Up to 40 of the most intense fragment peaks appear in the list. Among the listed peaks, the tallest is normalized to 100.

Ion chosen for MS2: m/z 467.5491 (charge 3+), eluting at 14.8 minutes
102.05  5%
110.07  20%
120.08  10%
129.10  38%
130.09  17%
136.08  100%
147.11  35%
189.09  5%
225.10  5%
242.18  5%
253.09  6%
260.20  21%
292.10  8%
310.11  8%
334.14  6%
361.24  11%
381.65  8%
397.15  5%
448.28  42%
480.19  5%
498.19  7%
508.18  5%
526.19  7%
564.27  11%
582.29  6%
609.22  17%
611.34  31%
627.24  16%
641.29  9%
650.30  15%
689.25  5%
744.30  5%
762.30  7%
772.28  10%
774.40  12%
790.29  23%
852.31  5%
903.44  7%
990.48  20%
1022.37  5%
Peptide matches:
1) TGDHSEYYSTLK [99%]
PTMs: none
Calculated monoisotopic mass: 1399.6256 Da
Mass error: -0.1 ppm
Source protein: MEMO1 protein (SMACR_07390, A0A8S8ZME7)
Protein positions: 269-280
Protein's organism: Sordaria macrospora
Measured neutral mass: 1399.625 Da
Matched peaks: 102.05 immonium E | 110.07 immonium H | 129.10 y1-H2O | 130.09 y1-NH3 | 136.08 immonium Y | 147.11 y1 | 189.09 internal ST | 225.10 internal HS | 242.18 y2-H2O | 253.09 internal DH | 260.20 y2 | 310.11 internal GDH | 361.24 y3 | 397.15 internal GDHS | 448.28 y4 | 480.19 b5-H2O | 498.19 b5 | 564.27 y9++ | 609.22 b6-H2O | 611.34 y5 | 627.24 b6 | 641.29 y11-H2O++ | 650.30 y11++ | 762.30 a7 | 772.28 b7-H2O | 774.40 y6 | 790.29 b7 | 990.48 y8

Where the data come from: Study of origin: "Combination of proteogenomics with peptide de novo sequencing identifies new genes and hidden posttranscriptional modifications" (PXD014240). Biological source: Sordaria macrospora. Experimental condition: strain: R19027 (wild type); genotype: wild type; genome: PRJNA391581; material: mycelium; time: 7 days; medium: BMM liquid medium; method: trypsin digestion, pH 8. Proteins were digested with trypsin.